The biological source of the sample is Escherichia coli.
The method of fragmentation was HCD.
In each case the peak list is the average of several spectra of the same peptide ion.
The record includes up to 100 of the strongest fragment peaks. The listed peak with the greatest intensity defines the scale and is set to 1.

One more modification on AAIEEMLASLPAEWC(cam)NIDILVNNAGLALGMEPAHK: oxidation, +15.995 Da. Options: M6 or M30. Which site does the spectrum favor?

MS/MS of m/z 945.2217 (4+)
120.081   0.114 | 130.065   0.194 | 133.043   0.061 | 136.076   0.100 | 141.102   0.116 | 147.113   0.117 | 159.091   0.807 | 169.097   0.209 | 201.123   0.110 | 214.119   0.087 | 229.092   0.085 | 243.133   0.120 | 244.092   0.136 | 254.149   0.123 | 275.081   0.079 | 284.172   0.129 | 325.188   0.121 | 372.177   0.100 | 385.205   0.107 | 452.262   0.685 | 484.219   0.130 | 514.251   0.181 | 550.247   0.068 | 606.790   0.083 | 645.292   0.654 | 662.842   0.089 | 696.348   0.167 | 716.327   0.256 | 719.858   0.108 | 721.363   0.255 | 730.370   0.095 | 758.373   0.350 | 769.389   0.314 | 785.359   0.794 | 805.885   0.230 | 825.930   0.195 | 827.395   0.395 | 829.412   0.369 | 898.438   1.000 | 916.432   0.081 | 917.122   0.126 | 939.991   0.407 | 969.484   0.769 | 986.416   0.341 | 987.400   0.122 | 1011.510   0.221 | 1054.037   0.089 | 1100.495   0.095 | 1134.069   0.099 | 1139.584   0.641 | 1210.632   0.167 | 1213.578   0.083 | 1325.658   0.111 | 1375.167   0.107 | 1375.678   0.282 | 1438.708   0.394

Position of the modification: M30. Written out: AAIEEMLASLPAEWC(cam)NIDILVNNAGLALGM(ox)EPAHK. It is M30, and not M6, that fits y7 at 785.359, y8 at 898.438 and y9 at 969.484.

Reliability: firm, 99%
Identified fragments: 133.043 = immonium C(cam); 141.102 = PA-CO internal; 147.113 = y1; 159.091 = immonium W; 169.097 = PA internal; 201.123 = SL internal; 214.119 = VN internal; 229.092 = NN internal; 243.133 = IE internal; 275.081 = C(cam)N internal; 284.172 = y2; 372.177 = IEE internal; 385.205 = b4; 452.262 = y4; 484.219 = PAEW internal; 514.251 = b5; 645.292 = b6; 662.842 = y13^2+; 719.858 = y14^2+; 721.363 = y7-CH4SO; 730.370 = a7; 758.373 = b7; 769.389 = y15^2+; 785.359 = y7; 825.930 = y16^2+; 829.412 = b8; 898.438 = y8; 916.432 = b9; 917.122 = y25^3+; 939.991 = y18^2+; 969.484 = y9; 1011.510 = b10-H2O; 1139.584 = y11; 1210.632 = y12; 1375.167 = y25^2+; 1375.678 = y25^2+ 13C; 1438.708 = y14